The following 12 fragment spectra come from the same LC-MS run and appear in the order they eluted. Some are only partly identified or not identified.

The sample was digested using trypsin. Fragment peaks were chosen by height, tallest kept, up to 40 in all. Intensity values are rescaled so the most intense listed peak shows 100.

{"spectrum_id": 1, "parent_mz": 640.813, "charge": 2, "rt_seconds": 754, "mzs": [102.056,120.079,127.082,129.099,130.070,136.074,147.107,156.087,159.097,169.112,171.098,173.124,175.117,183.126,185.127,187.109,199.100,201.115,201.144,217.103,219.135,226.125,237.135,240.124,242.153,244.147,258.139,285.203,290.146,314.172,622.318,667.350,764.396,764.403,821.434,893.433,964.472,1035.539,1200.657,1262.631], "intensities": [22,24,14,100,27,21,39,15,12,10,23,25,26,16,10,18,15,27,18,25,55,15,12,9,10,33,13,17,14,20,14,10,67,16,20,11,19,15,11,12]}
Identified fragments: 175.117 y1, 667.350 y5, 764.396 y6, 893.433 y7, 964.472 y8, 187.109 b2, 102.056 E immonium, 136.074 Y immonium
Peptide: VSEAEPSYLER as its M+1 isotope, probability 0.99
Mods: none
Matched intensity: 22%
Cleavages seen: 6 of 10
Residues the ladder does not order: V1-S2, S7-E10

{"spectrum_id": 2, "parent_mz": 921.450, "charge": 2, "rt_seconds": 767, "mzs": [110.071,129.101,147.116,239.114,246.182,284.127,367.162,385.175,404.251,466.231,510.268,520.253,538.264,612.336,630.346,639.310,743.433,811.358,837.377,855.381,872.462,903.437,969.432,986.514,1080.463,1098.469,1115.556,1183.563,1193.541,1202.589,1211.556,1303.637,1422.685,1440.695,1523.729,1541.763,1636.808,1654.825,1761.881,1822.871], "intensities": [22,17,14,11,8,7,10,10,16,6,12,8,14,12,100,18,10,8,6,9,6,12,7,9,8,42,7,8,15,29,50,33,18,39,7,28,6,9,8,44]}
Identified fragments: 246.182 y2, 404.251 y4, 630.346 y6, 743.433 y7, 872.462 y8, 986.514 y9, 1115.556 y10, 1202.589 y11, 1303.637 y12, 1440.695 y13, 1654.825 y15, 538.264 b5, 639.310 b6, 855.381 b8, 969.432 b9, 1098.469 b10, 1211.556 b11, 129.101 y1-H2O, 612.336 y6-H2O, 1422.685 y13-H2O, 1523.729 y14-H2O, 1636.808 y15-H2O, 520.253 b5-H2O, 837.377 b8-H2O, 1080.463 b10-H2O, 1193.541 b11-H2O, 510.268 a5, 1183.563 a11, 239.114 TH internal, 110.071 H immonium
Peptide: ADLTHTSENEIPEGTVK as its M+1 isotope, probability 0.99
Mods: none
Matched intensity: 79%
Cleavages seen: 11 of 16
Residues the ladder does not order: A1-D2, L3-T4, P12-E13, G14-T15, V16-K17

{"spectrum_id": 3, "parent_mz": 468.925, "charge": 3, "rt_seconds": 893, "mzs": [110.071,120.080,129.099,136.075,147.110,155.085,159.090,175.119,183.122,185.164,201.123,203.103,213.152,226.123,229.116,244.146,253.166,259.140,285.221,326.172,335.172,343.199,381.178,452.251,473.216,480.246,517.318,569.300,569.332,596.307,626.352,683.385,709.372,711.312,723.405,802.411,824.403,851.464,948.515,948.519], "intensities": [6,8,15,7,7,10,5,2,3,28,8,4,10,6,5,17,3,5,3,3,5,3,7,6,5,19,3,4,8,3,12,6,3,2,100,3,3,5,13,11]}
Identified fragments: 147.110 y1, 851.464 y7, 948.515 y8, 229.116 b2, 201.123 a2, 136.075 Y immonium
Peptide: VENLPGYDQLKK as its M+1 isotope, probability 0.65 or another sequence or form, probability 0.35

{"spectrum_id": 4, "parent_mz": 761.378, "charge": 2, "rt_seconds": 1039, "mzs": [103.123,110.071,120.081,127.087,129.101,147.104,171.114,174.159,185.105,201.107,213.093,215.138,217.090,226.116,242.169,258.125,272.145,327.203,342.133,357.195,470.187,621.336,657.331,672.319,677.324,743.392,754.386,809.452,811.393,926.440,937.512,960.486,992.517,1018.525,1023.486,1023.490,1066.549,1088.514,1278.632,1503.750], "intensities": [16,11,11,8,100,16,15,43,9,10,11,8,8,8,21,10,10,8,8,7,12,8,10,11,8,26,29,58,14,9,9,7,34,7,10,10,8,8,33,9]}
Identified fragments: 809.452 y7, 937.512 y8, 1066.549 y9, 1278.632 y11, 215.138 a2
Peptide: IEPDEQPETPIPR as its M+1 isotope, probability 0.75 or another sequence or form, probability 0.25

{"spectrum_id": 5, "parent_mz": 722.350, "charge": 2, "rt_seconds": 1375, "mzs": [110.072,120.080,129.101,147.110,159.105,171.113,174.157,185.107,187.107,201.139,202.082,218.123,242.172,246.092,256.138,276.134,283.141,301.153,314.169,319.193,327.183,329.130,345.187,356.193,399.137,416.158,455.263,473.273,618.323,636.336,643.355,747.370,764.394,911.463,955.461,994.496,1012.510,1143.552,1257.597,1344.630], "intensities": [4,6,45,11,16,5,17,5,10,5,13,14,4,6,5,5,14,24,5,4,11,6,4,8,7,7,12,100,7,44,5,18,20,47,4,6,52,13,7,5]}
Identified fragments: 147.110 y1, 473.273 y5, 636.336 y6, 764.394 y7, 911.463 y8, 1012.510 y9, 1143.552 y10, 1257.597 y11, 1344.630 y12, 187.107 b2, 301.153 b3, 129.101 y1-H2O, 455.263 y5-H2O, 618.323 y6-H2O, 747.370 y7-NH3, 994.496 y9-H2O, 283.141 b3-H2O, 202.082 SN internal, 246.092 NM internal, 276.134 FQ internal, 120.080 F immonium
Peptide: VSNMTFQYPGTAK, probability 0.99
Mods: none
Matched intensity: 77%
Cleavages seen: 9 of 12
Residues the ladder does not order: P9-A12

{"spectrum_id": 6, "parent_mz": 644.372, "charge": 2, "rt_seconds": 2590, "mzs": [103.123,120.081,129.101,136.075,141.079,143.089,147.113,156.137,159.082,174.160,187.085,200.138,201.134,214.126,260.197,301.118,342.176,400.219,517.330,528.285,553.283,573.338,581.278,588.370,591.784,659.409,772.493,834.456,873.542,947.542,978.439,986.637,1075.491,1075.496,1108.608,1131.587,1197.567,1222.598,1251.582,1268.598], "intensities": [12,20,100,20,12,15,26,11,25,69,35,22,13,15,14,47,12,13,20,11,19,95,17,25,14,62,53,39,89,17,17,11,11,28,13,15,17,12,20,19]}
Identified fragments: 147.113 y1, 260.197 y2, 517.330 y5, 588.370 y6, 659.409 y7, 772.493 y8, 873.542 y9, 986.637 y10, 301.118 b3, 129.101 y1-H2O
Peptide: GENLTIAASGILK as its M+1 isotope, probability 0.99
Mods: none
Matched intensity: 40%
Cleavages seen: 8 of 12
Residues the ladder does not order: G1-N3, S9-I11

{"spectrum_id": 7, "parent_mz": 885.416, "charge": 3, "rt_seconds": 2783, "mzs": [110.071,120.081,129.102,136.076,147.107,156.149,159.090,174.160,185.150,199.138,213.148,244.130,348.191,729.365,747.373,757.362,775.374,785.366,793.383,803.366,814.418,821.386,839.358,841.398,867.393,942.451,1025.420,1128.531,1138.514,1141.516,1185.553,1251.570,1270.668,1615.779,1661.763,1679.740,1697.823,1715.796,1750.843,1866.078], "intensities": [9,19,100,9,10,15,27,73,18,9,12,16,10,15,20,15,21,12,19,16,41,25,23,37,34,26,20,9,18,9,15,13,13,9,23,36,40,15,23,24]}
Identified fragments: 348.191 y4, 841.398 y9, 942.451 y10, 1128.531 y11, 1185.553 y12, 757.362 y15²⁺, 839.358 b8, 1025.420 b9, 1138.514 b10, 1251.570 b11, 129.102 y1-H2O, 244.130 y3-NH3, 110.071 H immonium, 136.076 Y immonium, 159.090 W immonium
Peptide: MAEHNANAWLINTGWTGSSYVSGGK as its M+3 isotope, probability 0.80 or MAEHNANAWLIN[+0.9840]TGWTGSSYVSGGK as its M+2 isotope, probability 0.10
A deamidated peptide is hard to tell from a heavier isotope of the unmodified one.

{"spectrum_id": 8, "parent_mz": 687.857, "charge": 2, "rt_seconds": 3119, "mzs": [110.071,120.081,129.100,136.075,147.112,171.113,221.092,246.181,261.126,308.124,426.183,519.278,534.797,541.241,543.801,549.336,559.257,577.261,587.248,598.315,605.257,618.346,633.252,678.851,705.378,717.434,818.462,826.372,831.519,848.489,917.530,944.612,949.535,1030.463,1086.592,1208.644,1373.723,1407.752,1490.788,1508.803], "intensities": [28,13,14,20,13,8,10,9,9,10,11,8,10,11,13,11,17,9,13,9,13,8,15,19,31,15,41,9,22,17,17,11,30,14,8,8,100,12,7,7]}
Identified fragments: 147.112 y1, 246.181 y2, 549.336 y5, 848.489 y8, 949.535 y9, 1086.592 y10, 543.801 y10²⁺, 826.372 b7, 1030.463 b9, 534.797 y10-H2O²⁺, 261.126 a2, 678.851 p-H2O²⁺, 110.071 H immonium, 120.081 F immonium
Peptide: [+26.0157]-DFHTAIDFGVVK, probability 0.80 or another sequence or form, probability 0.20

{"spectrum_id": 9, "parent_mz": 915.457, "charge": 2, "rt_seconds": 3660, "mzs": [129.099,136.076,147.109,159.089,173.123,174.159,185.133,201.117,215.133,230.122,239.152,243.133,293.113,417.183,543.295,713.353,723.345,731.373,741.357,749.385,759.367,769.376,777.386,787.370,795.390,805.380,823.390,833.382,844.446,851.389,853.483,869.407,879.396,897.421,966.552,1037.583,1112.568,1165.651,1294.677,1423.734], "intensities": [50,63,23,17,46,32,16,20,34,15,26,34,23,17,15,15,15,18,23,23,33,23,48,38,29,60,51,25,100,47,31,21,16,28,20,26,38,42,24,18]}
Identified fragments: 853.483 y7, 966.552 y8, 1037.583 y9, 1165.651 y11, 1294.677 y12, 1423.734 y13, 243.133 b2, 136.076 Y immonium
Peptide: ELYEEGAAIYSELITK as its M+1 isotope, probability 0.80 or another sequence or form, probability 0.20

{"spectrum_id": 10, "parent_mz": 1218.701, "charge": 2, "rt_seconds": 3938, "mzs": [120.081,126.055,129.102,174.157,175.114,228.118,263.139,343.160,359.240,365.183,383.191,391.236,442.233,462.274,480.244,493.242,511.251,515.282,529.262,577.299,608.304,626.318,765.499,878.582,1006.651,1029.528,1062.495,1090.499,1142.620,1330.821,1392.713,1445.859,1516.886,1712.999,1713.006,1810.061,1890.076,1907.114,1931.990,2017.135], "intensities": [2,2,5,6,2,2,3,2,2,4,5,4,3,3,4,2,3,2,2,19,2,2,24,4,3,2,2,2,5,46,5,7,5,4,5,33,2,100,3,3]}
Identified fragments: 359.240 y3, 765.499 y7, 878.582 y8, 1006.651 y9, 1330.821 y12, 1445.859 y13, 1516.886 y14, 1713.006 y16, 1810.061 y17, 1907.114 y18, 529.262 b5, 626.318 b6, 1890.076 y18-NH3, 383.191 b4-H2O, 511.251 b5-H2O, 608.304 b6-H2O, 391.236 PPPV internal, 462.274 PPPVA internal, 480.244 PPVAD internal, 577.299 PPPVAD internal
Peptide: ELGTQPPPVADPNLQLPPVILAR as its M+1 isotope, probability 0.90
Mods: none
Matched intensity: 82%
Cleavages seen: 10 of 22
Residues the ladder does not order: E1-Q5, P8-V9, P12-L14, P17-I20, L21-R23

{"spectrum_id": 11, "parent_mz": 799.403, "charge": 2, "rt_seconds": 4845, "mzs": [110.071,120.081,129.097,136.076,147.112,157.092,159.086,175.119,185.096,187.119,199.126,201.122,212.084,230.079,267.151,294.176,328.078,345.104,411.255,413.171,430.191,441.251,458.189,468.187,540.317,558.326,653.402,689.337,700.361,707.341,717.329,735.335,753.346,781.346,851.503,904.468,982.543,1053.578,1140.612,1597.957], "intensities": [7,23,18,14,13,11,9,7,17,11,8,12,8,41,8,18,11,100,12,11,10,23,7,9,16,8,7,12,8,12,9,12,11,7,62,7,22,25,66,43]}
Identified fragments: 147.112 y1, 441.251 y3, 540.317 y4, 653.402 y5, 851.503 y7, 982.543 y8, 1053.578 y9, 1140.612 y10, 230.079 b2, 345.104 b3, 458.189 b4, 328.078 b3-NH3, 430.191 a4, 201.122 IS internal, 558.326 PTLVF internal, 120.081 F immonium
Peptide: NN[+0.9840]DISAMPTLVFFK, probability 0.65 or N[+0.9840]NDISAMPTLVFFK, probability 0.35
These differ only in where the modification sits.

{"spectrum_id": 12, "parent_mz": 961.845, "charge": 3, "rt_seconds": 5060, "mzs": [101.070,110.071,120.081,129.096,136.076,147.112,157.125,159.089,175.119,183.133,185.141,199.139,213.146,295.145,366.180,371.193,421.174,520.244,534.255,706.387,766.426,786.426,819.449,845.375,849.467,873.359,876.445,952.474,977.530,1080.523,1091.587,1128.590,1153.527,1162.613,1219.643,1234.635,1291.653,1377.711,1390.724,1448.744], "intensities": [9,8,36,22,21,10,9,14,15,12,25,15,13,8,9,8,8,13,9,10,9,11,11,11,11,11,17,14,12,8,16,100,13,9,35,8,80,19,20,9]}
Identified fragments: 175.119 y1, 849.467 y7, 977.530 y8, 1091.587 y9, 1162.613 y10, 1219.643 y11, 1377.711 y13, 1448.744 y14, 295.145 b2, 366.180 b3, 706.387 b6, 1234.635 b11, 101.070 Q immonium, 120.081 F immonium
Peptide: FFALQVLSEQAQAASAGANQETLFALR as its M+2 isotope, probability 0.85 or another sequence or form, probability 0.15
Mods: none
Matched intensity: 29%
Cleavages seen: 12 of 26
Residues the ladder does not order: L4-V6, L7-A11, Q12-A13, S15-A16, E21-L26